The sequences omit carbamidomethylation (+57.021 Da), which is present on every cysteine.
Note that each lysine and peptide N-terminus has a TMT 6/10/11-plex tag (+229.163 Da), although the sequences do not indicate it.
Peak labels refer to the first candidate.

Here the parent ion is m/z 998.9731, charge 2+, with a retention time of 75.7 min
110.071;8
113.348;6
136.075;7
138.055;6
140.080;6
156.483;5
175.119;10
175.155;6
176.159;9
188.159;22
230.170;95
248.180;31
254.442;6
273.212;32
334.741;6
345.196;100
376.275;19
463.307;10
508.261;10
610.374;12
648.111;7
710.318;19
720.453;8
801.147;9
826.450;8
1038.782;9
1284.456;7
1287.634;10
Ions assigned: y1 (376.275), y2 (463.307), y3 (610.374), y5 (826.450), y10 (1287.634), b1 (345.196), b2 (508.261), b4 (710.318), imm(Y) (136.075), cleaved tag (230.170)
Top candidate: N[+0.9840]YSDGSETSSEFSK
Estimated confidence: near certain
Runners-up: none in contention
Modifications: deamidation on N1; Formula: C79[13C]8H131N17[15N]2O34; Calculated monoisotopic mass: 1995.9315 Da; Precursor mass error: +0.1 ppm; Protein match: Oxysterol-binding protein-related protein 3 (OSBPL3, Q9H4L5); Protein's organism: Homo sapiens; Precursor neutral mass: 1995.932 Da

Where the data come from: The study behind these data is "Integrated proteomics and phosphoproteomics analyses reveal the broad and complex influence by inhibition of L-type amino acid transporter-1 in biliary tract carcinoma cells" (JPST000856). Sample source (organism): Homo sapiens. Sample conditions: strain: KKU-213; material: biliary tract cancer cells; extract: whole proteome. The protein sample was treated with trypsin for digestion. Data acquired on Q Exactive.